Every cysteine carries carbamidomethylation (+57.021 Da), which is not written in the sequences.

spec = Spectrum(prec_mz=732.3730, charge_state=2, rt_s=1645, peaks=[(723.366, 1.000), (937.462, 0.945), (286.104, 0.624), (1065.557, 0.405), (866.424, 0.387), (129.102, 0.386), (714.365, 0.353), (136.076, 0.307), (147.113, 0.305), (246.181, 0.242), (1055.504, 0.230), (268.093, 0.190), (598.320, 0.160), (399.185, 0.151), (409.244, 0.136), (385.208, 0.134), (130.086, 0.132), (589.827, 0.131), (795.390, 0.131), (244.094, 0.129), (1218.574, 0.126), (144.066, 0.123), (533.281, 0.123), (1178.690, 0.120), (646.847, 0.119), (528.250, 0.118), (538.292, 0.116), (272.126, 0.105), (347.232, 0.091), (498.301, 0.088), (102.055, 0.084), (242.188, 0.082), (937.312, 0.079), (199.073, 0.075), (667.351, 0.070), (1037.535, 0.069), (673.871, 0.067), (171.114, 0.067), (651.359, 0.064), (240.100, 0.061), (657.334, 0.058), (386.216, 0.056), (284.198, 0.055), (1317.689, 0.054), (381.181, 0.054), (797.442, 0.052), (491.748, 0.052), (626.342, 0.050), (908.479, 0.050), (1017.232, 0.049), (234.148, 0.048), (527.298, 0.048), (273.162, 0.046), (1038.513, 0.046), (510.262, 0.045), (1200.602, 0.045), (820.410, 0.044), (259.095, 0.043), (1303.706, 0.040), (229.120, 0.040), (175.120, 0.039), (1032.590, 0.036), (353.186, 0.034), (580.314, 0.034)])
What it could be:
#1 (+42.01)-ENLKAAQEEYVK - 99%
Modified residues: acetylation on the N-terminus | Calculated mass: 1462.7304 Da | Precursor error: +0.7 ppm | Intensity explained: 73% | Protein: Fructose-bisphosphate aldolase A (ALDOA, P04075) | Location: 319-330 | Protein's organism: Homo sapiens | Neutral mass: 1462.731 Da
Interpreted peaks: parent-H2O++ (723.37); y8 (937.46); b2 (286.10); y9 (1065.56); y7 (866.42); y1-H2O (129.10); Imm-Y (136.08); y1 (147.11); y2 (246.18); b9 (1055.50); b2-H2O (268.09); b5 (598.32); b3 (399.19); y3 (409.24); y1-NH3 (130.09); y10++ (589.83); y6 (795.39); b10 (1218.57); a1 (144.07); y9++ (533.28); y11++ (646.85); b9++ (528.25); y4 (538.29); Imm-E (102.06); int LK (242.19); b3-H2O (381.18); b4-NH3 (510.26); int EE (259.10); b5-H2O (580.31)

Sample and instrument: In terms of species, the sample is from Homo sapiens. Digestion enzyme: trypsin. Fragmentation mode: HCD.